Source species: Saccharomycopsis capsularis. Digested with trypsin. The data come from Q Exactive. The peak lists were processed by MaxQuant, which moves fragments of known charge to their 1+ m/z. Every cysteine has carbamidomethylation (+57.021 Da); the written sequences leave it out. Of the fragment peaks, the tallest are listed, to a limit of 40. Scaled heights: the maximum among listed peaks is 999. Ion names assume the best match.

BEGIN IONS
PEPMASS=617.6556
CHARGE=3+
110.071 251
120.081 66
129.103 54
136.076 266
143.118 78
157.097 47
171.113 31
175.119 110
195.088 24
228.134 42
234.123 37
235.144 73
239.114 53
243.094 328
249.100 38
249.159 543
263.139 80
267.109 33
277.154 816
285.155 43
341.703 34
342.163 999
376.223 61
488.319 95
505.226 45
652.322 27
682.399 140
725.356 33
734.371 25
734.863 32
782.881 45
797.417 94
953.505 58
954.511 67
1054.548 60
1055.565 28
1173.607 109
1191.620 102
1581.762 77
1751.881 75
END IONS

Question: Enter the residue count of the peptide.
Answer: Residue count: 17.

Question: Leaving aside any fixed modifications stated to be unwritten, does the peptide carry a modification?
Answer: Negative.

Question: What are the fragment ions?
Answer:
imm(H)	110.07
imm(F)	120.08
a2	129.10
b2	157.10
y1	175.12
internal GIN	285.16
y6²⁺	341.70
y4	488.32
y12-NH3²⁺	652.32
y6	682.40
y13²⁺	734.37
y14-NH3²⁺	782.88
y11-H2O	1173.61
y11	1191.62
y14	1581.76
y16	1751.88

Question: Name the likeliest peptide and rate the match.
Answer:
* VGINFEHTGVDGHTVLR, probability 99%

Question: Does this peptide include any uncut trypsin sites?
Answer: No site was missed.

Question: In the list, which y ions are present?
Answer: y1, y4, y6, y11, y13, y14 and y16.

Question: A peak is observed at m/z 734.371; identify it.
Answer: m/z 734.371 is due to y13²⁺, that is, the last 13 residues (FEHTGVDGHTVLR), charge 2+.